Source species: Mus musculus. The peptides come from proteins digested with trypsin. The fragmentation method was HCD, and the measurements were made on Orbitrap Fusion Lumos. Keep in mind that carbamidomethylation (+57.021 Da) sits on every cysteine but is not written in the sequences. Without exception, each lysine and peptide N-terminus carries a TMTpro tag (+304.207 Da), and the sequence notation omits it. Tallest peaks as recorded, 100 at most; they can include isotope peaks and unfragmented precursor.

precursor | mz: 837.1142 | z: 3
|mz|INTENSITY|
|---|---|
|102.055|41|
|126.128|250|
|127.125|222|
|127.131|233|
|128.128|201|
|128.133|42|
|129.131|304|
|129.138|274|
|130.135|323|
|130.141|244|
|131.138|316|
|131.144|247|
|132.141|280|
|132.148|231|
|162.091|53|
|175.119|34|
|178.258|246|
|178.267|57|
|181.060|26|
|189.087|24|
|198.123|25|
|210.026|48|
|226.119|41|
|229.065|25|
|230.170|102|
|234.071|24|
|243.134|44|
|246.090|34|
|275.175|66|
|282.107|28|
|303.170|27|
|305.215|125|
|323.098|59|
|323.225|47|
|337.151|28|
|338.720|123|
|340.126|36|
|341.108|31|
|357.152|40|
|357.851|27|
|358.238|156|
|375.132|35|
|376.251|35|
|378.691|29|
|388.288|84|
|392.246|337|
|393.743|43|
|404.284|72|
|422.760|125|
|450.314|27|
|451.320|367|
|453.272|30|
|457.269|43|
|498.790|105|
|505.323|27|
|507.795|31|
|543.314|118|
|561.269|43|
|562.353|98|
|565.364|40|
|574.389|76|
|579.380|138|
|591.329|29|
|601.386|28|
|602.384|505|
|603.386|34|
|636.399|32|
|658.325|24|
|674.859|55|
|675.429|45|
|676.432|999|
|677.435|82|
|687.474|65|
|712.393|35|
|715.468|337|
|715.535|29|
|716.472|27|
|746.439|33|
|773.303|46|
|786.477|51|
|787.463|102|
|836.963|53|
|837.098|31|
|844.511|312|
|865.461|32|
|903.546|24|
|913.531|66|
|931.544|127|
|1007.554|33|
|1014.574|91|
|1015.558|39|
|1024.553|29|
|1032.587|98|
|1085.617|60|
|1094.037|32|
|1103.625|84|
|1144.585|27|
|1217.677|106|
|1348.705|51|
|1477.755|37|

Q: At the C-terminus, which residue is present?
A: Residue: lysine (K).

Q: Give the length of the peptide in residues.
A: Its length is 17 residues.

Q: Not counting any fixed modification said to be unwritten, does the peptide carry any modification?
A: No reportable modification.

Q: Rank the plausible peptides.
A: SPLIESTANMENNQPQK (prob. 99%)

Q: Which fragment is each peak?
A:
102.055	imm E
126.128	reporter
127.125	reporter
127.131	reporter
128.128	reporter
128.133	reporter
129.131	reporter
129.138	reporter
130.135	reporter
130.141	reporter
131.138	reporter
131.144	reporter
132.141	reporter
132.148	reporter
189.087	int. ST
198.123	int. QP-CO
226.119	int. QP
243.134	int. IE
246.090	int. NM
305.215	whole tag
338.720	y_3++
357.152	int. NNQ
375.132	int. NME
392.246	b_1
451.320	y_1
453.272	int. PLIE
562.353	y_2-NH3
574.389	a_3
579.380	y_2
602.384	b_3
603.386	b_3 iso1
676.432	y_3
677.435	y_3 iso1
687.474	a_4
715.468	b_4
716.472	b_4 iso1
786.477	y_4-H2O
787.463	y_4-NH3
844.511	b_5
903.546	a_6
913.531	b_6-H2O
931.544	b_6
1014.574	b_7-H2O
1015.558	y_6-NH3
1032.587	b_7
1085.617	b_8-H2O
1103.625	b_8
1144.585	y_7-NH3
1217.677	b_9
1348.705	b_10
1477.755	b_11

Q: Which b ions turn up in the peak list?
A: b1, b3, b4, b5, b6, b7, b8, b9, b10 and b11.

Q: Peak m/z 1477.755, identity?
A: m/z 1477.755 is labelled b_11, which refers to the first 11 residues (SPLIESTANME), charge 1+.